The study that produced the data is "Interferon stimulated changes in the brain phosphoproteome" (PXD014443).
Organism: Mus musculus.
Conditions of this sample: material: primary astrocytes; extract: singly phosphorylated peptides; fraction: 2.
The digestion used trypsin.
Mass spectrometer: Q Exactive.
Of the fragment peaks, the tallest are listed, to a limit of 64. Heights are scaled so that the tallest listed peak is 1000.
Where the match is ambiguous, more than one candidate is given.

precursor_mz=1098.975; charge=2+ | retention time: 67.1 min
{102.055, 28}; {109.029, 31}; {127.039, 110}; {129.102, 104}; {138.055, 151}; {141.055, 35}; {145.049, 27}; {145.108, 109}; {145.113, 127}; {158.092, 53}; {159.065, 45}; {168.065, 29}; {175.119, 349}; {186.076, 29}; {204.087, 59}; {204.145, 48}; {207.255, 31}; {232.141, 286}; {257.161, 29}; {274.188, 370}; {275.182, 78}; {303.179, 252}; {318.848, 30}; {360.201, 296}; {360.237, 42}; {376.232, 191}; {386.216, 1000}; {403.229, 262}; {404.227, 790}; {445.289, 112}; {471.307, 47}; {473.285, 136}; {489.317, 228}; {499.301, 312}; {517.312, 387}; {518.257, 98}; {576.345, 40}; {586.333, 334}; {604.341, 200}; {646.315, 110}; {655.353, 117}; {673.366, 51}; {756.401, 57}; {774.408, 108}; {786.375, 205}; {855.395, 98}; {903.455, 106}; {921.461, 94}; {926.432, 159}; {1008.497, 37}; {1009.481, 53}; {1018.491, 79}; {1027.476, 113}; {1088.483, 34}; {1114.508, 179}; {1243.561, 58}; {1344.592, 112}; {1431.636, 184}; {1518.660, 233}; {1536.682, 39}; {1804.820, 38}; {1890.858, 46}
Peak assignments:
ion	m/z
immonium E	102.055
cleaved tag	145.108
y1-NH3+	158.092
y1+	175.119
a1+	204.145
b1+	232.141
y2-NH3+	257.161
y2+	274.188
a2+	275.182
b2+	303.179
a3+	376.232
b3-H2O+	386.216
y3+	403.229
b3+	404.227
a4+	489.317
b4-H2O+	499.301
b4+	517.312
y4+	518.257
a5+	576.345
b5-H2O+	586.333
b5+	604.341
y5+	646.315
b6-H2O+	673.366
b7-H2O+	774.408
y7-CH4SO+	786.375
b8-H2O+	903.455
b8+	921.461
b9+	1008.497
Top candidate: [iTRAQ4plex]-SATLSSTEST[Phospho]ASGM[Oxidation]QDEVR
How sure: 50%
Also possible: [iTRAQ4plex]-SATLSSTESTAS[Phospho]GM[Oxidation]QDEVR 45%